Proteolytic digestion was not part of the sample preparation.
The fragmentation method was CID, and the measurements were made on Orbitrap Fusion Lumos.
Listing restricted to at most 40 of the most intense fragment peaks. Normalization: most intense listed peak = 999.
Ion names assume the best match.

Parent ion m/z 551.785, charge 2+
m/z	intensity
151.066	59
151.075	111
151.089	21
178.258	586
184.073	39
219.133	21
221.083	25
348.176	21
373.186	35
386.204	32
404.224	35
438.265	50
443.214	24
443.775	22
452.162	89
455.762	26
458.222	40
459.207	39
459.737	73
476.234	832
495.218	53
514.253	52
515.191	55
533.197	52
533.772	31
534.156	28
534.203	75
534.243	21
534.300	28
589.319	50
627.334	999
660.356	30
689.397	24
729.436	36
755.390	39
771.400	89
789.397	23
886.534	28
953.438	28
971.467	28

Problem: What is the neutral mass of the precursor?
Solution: The calculation (m/z − 1.00728) × 2 returns 1101.555 Da.

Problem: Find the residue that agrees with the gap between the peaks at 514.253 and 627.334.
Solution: They sit 113.081 apart, and that matches leucine or isoleucine (L/I) (residue mass 113.084).

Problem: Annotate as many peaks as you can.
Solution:
ion	m/z
y(2)	219.133
y(3)	348.176
b(4)	443.214
y(4)-18	458.222
y(4)-17	459.207
y(4)	476.234
b(5)	514.253
y(5)	589.319
b(6)	627.334
y(6)	660.356
b(7)	755.390
y(7)	789.397
b(9)	971.467

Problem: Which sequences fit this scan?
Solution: AEIEAIQESL - near certain, 99%

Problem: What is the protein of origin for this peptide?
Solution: Insulin-like growth factor-binding protein 4 (IGFBP4, P22692), residues 104 to 113.

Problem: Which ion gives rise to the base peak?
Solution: m/z: 627.334 | Ion: b(6) | Description: the first 6 residues (AEIEAI), charge 1+

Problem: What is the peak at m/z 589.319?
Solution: m/z: 589.319 | Ion: y(5) | Description: the last 5 residues (IQESL), charge 1+